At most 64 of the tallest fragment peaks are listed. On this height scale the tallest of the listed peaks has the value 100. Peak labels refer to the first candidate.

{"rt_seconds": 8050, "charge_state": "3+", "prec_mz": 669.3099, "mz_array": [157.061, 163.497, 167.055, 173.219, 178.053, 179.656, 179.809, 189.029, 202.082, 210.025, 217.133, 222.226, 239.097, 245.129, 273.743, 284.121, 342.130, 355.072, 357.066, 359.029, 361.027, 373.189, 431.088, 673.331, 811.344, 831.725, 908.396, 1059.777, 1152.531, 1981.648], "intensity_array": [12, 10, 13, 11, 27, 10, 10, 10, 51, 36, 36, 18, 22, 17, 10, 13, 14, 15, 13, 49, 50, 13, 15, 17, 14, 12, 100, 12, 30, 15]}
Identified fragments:
202.082,b2
284.121,b3-NH3
342.130,int PDE
673.331,b7-H2O
811.344,y7
908.396,y8
1152.531,y10
Potential peptides:
* SNVSVFGYPFPDESFEGK	low
Neutral mass: 2004.908 Da

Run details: Species in the dataset: Leishmania tarentolae and Trypanosoma cruzi cruzi. Proteins precipitated in cold ammonium acetate/methanol, digested with trypsin, analysed by nanoLC-MS/MS on a Q Exactive Plus with EASY-nanoLC 1000, label-free. Cleavage enzyme: trypsin.